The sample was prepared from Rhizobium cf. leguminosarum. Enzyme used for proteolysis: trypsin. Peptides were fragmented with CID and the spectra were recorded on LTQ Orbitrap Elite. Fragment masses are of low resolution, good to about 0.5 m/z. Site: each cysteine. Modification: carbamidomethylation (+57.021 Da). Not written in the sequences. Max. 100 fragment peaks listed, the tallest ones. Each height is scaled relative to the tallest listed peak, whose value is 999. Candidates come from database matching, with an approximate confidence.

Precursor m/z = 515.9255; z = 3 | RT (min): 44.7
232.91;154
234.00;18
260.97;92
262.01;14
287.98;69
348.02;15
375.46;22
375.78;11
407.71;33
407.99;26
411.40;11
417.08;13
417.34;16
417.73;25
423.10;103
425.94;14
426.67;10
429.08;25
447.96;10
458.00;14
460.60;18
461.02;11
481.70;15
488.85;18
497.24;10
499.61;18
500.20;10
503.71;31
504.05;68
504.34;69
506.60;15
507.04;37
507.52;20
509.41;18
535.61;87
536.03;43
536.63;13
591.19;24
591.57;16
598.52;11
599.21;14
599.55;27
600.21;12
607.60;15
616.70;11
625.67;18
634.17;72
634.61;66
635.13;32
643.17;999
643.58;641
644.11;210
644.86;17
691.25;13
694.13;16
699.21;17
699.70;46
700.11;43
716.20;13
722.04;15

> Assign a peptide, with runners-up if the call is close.
FLSQGGAWNHVAMK
Certainty: 99%
Other candidates: nothing close

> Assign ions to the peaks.
b_2+ (260.97), y_9++ (507.52), y_10++ (535.61), y_12++ (643.17)

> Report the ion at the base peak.
The peak at m/z 643.17 is y_12++: the last 12 residues (SQGGAWNHVAMK), charge 2+.

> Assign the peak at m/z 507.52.
The peak at m/z 507.52 is assigned to y_9++, which represents the last 9 residues (GAWNHVAMK), charge 2+.

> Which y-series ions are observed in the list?
y9, y10 and y12.

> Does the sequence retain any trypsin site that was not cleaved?
No missed cleavages.